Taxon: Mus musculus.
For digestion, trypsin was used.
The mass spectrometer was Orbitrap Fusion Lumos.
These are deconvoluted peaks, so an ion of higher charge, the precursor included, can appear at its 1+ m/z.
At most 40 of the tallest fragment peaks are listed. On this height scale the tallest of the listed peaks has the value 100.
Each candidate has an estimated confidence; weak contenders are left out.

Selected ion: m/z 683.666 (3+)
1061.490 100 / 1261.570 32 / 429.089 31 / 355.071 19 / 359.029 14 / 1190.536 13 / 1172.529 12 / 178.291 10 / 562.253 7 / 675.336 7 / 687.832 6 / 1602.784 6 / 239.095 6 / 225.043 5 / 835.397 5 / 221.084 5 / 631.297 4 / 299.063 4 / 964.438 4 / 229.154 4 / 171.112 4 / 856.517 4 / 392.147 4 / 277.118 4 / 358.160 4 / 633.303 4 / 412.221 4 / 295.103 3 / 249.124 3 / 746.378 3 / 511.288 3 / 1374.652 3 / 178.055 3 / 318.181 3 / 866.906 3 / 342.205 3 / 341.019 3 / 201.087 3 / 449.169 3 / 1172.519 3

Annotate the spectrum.
171.11: b2, 201.09: int. AE, 249.12: int. FE-CO, 277.12: int. FE, 318.18: b3, 342.21: int. DLI, 358.16: int. EDL, 392.15: int. FED, 449.17: int. GFED, 562.25: b5, 631.30: y11(2+), 633.30: y5, 675.34: b6, 687.83: y12(2+), 835.40: y7, 964.44: y8, 1061.49: y9, 1172.52: y10-H2O, 1190.54: y10, 1261.57: y11, 1374.65: y12, 1602.78: y14

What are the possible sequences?
LGFEDLIAEPETTHSFDK
Confidence: near certain

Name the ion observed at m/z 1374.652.
The ion observed at m/z 1374.652 is y12. It represents the last 12 residues (IAEPETTHSFDK), charge 1+.